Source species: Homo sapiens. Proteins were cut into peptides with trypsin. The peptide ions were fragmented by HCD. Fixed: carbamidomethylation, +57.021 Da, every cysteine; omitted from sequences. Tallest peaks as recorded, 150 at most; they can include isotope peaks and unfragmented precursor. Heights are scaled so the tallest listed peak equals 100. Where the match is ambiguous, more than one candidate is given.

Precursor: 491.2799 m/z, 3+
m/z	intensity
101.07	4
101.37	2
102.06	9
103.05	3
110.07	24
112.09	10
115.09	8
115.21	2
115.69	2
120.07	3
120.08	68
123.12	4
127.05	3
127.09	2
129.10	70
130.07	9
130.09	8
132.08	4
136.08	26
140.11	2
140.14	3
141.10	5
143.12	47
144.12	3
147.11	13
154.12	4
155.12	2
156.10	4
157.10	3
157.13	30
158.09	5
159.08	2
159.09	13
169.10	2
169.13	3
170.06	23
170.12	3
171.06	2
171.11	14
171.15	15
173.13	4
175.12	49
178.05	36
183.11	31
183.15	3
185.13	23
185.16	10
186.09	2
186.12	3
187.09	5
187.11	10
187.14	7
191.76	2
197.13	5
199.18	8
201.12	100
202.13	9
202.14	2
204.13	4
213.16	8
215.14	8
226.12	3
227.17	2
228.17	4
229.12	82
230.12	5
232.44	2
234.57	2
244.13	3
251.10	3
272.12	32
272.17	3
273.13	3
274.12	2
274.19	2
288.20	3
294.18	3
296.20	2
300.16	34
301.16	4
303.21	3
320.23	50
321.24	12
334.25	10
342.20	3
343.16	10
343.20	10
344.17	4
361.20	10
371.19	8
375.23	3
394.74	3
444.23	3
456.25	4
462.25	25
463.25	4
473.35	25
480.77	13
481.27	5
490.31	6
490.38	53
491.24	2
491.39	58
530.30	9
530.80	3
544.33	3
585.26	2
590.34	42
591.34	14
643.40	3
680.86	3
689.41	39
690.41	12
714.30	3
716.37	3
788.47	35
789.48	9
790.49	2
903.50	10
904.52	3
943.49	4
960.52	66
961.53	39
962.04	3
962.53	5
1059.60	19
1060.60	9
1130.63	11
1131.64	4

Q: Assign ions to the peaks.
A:
201.12,a2+
229.12,b2+
960.52,y8+
175.12,y1+
590.34,y4+
961.53,y8+ 13C
689.41,y5+
788.47,y6+
300.16,internal DLA
272.12,internal VGD
462.25,y3+
1059.60,y9+
591.34,y4+ 13C
159.09,imm. W
480.77,y8++
690.41,y5+ 13C
1130.63,y10+
903.50,y7+
112.09,imm. R-NH3
343.16,internal AVGD
361.20,y2+
789.48,y6+ 13C
1060.60,y9+ 13C
202.13,a2+ 13C
530.30,y9++
371.19,internal VGDV
962.53,y8+ 13C2
481.27,y8++ 13C
230.12,b2+ 13C
158.09,y1-NH3+
943.49,y8-NH3+
301.16,internal DLA 13C
463.25,y3+ 13C
344.17,y2-NH3+
273.13,internal VGD 13C
342.20,b3+
444.23,y3-H2O+
394.74,y6++
530.80,y9++ 13C

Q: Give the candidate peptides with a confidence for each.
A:
1. IDLAVGDVVKTWR [high, 99%]